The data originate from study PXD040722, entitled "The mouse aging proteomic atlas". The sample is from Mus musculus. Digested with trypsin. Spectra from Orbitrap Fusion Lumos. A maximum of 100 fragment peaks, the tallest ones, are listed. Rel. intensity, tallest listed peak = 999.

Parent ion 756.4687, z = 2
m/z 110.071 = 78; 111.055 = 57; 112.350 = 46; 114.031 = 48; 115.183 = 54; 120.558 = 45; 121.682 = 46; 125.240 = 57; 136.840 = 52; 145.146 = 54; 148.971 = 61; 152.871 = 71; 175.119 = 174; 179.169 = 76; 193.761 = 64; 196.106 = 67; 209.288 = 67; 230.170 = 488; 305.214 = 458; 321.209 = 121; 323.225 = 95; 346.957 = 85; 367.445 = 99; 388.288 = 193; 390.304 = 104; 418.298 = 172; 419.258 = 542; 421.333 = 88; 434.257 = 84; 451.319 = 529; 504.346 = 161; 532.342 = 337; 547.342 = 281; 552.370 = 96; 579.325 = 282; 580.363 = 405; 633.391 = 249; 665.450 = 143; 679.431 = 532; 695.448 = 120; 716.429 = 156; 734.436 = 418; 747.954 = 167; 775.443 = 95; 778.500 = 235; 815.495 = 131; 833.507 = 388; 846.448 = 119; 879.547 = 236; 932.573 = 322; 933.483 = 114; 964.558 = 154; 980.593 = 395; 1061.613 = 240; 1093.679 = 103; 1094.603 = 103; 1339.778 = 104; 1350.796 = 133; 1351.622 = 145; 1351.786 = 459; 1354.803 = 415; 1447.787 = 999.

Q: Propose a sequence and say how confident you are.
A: [TMTpro]-NITTVVEK[TMTpro]
Assignment confidence: very strong

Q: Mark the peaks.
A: 451.319 (y_1 +K[TMTpro]) | 580.363 (y_2 +E) | 679.431 (y_3 +V) | 778.500 (y_4 +V) | 879.547 (y_5 +T) | 980.593 (y_6 +T) | 1093.679 (y_7 +I) | 547.342 (y_7²⁺) | 419.258 (b_1 +[TMTpro]-N) | 532.342 (b_2 +I) | 633.391 (b_3 +T) | 734.436 (b_4 +T) | 833.507 (b_5 +V) | 932.573 (b_6 +V) | 1061.613 (b_7 +E) | 716.429 (b_4-H2O) | 815.495 (b_5-H2O) | 504.346 (a_2) | 747.954 (precursor-NH3²⁺) | 305.214 (tag ion)